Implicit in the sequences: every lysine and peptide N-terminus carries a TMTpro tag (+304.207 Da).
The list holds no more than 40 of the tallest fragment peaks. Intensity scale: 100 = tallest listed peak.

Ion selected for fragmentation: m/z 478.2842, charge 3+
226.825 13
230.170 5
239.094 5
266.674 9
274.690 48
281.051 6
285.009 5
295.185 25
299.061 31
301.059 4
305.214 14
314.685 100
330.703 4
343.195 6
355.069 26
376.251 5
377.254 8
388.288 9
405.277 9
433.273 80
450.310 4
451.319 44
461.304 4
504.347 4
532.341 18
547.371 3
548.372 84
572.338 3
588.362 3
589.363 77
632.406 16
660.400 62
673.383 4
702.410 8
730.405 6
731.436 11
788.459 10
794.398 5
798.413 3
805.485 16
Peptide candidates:
  QVGAAGN[-17.0265]PK: highly likely
Mods: ammonia loss on N7; Formula: C51[13C]14H107N13[15N]4O18; Calculated mass: 1431.8331 Da; Share of listed intensity explained: 74%; Bonds covered: 8 of 8; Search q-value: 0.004; Source protein: Probable signale peptide (Bd2606, Q6MK10); Taxon: Bdellovibrio bacteriovorus
Interpreted peaks: y2 2+ (274.690); tag ion (305.214); y3-NH3 2+ (314.685); y4-NH3 2+ (343.195); a1 (405.277); b1 (433.273); y1 (451.319); a2 (504.347); b2 (532.341); y2 (548.372); b3-NH3 (572.338); b3 (589.363); a4 (632.406); b4 (660.400); y4 (702.410); b5 (731.436); b6 (788.459)

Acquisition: Protein cleavage by trypsin. The mass spectrometer was Orbitrap Fusion Lumos.